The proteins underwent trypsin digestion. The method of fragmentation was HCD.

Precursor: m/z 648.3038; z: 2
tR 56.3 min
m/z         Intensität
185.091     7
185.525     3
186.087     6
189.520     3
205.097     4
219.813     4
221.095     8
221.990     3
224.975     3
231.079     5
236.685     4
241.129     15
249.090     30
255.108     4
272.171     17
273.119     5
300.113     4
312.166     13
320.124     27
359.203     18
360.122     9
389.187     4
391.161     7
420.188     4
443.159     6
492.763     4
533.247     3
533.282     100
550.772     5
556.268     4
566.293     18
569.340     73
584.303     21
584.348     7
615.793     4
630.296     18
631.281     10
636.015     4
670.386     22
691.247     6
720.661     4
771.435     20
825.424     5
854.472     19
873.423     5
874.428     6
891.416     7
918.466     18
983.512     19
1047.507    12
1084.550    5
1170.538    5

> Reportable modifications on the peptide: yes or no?
Yes, report oxidation on M1 and oxidation on M4.

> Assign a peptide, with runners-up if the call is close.
* M[+15.9949]TEM[+15.9949]TTPLSPR: 99%

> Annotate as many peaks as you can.
185.09 [b2-CH4SO], 221.10 [a2], 231.08 [b2-H2O], 249.09 [b2], 272.17 [y2], 359.20 [y3], 360.12 [b3-H2O], 569.34 [y5], 670.39 [y6], 771.44 [y7], 854.47 [y8-CH4SO], 918.47 [y8], 983.51 [y9-CH4SO], 1047.51 [y9]

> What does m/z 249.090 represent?
It is b2 at m/z 249.090: the first 2 residues (MT), charge 1+.